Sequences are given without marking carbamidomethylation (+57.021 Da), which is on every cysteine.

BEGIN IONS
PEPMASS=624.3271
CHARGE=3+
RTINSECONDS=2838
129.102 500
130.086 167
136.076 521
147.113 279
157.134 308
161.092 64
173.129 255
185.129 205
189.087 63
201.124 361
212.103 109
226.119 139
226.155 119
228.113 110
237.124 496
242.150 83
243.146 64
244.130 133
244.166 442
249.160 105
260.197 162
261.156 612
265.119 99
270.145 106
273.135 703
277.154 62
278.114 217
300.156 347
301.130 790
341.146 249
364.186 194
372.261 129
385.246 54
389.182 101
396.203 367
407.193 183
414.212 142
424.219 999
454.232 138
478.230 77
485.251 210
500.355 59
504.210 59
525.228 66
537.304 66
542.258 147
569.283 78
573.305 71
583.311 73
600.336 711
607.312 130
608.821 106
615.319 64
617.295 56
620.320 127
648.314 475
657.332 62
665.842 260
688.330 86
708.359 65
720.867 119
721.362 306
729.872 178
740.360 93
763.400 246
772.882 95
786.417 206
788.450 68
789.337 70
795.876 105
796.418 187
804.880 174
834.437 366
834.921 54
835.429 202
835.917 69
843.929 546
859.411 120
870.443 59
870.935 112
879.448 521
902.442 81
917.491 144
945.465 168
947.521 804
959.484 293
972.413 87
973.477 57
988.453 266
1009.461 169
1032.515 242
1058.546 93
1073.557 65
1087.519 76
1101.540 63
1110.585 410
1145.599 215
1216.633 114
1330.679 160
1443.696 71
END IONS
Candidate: IADLQNALDECQKKPK
Confidence: 99%
Next best: none in contention
Formula: C79H135N23O27S; Share of listed intensity explained: 29%; Bond coverage: 14 of 15; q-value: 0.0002; Protein: Putative immunoreactive 43 kDa antigen PG32 (PBR_2501, D8DZE1); Protein positions: 249-264
Peak labels:
y1	147.11
y2	244.17
y3	372.26
y4	500.36
y6	788.45
y7	917.49
y8	1032.52
y9	1145.60
y9(2+)	573.31
y10	1216.63
y10(2+)	608.82
y11	1330.68
y11(2+)	665.84
y12(2+)	729.87
y13(2+)	786.42
y14(2+)	843.93
y15(2+)	879.45
b2	185.13
b3	300.16
y1-H2O	129.10
y1-NH3	130.09
y2-H2O	226.16
y11-NH3(2+)	657.33
y12-H2O(2+)	720.87
y12-NH3(2+)	721.36
y14-H2O(2+)	834.92
y15-H2O(2+)	870.44
y15-NH3(2+)	870.94
a2	157.13

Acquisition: The sample under study is from Segatella baroniae B14. Peptides were generated by digestion with trypsin. Instrument: Q Exactive HF, HCD.